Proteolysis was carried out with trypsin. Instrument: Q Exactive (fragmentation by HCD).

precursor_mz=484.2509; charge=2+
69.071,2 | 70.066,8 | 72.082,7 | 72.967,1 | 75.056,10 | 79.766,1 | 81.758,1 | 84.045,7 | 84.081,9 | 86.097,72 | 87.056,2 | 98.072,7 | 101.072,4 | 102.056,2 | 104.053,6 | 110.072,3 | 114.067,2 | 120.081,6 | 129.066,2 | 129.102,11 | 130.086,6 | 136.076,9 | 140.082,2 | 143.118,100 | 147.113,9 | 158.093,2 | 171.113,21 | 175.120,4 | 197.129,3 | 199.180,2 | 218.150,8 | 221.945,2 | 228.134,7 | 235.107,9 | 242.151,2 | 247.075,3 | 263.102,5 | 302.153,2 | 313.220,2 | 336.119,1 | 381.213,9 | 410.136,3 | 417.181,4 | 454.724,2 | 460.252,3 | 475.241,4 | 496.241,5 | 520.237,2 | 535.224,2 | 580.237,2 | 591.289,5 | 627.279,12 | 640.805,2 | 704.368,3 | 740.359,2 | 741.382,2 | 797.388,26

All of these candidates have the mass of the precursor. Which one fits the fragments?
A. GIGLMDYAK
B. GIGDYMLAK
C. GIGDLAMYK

A, GIGLMDYAK. The b and y ions that match come to 9 for A, 6 for B and 5 for C.

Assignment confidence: 99%
Labelled peaks: 147.11 is y1, 218.15 is y2, 381.21 is y3, 496.24 is y4, 627.28 is y5, 740.36 is y6, 797.39 is y7, 171.11 is b2, 228.13 is b3, 129.10 is y1-H2O, 130.09 is y1-NH3, 143.12 is a2, 475.24 is p-H2O++, 235.11 is int(YA), 247.08 is int(MD), 302.15 is int(GLM), 410.14 is int(MDY), 417.18 is int(GLMD), 84.08 is immonium K-NH3, 86.10 is immonium L/I, 104.05 is immonium M, 136.08 is immonium Y